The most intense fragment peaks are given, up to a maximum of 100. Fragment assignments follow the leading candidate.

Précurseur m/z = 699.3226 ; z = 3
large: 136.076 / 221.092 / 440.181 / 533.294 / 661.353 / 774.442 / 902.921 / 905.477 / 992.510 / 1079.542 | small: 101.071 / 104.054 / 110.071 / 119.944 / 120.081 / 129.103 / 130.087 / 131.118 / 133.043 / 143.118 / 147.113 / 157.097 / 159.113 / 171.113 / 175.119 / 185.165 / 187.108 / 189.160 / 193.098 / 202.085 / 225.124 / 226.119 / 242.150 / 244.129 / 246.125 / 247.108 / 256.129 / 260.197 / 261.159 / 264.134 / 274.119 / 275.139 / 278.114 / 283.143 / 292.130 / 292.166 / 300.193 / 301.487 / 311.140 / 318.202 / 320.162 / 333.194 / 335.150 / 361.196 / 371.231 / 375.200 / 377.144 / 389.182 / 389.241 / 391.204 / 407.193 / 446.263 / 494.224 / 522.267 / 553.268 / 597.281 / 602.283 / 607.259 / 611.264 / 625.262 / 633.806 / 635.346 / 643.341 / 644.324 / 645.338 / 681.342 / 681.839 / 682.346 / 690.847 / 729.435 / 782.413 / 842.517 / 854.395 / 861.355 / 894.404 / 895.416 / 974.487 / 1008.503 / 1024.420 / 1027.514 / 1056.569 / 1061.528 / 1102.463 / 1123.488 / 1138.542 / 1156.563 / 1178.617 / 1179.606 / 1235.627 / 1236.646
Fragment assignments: 175.119 (y(1) +R), 335.150 (y(2) +C[Carbamidomethyl]), 611.264 (y(4) +FE), 861.355 (y(6) +SY), 1024.420 (y(7) +Y), 1123.488 (y(8) +V), 854.395 (y(13)++), 902.921 (y(14)++ +P), 602.283 (y(14)+++), 292.130 (b(2) +QY), 389.182 (b(3) +P), 894.404 (y(14)-NH3++), 274.119 (b(2)-H2O), 101.071 (a(1)), 264.134 (a(2)), 440.181 (internal YFE), 120.081 (F immonium), 133.043 (C(cam) immonium), 136.076 (Y immonium)
Potential peptides:
- QYPPNTSK[Carbamidomethyl]VYSYFEC[Carbamidomethyl]R (moderate)

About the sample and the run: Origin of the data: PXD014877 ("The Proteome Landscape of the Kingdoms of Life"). Experimental condition: organism: Gallus gallus; fraction: high-pH fraction 7. The digest was prepared with trypsin. Instrument: Q Exactive, HCD.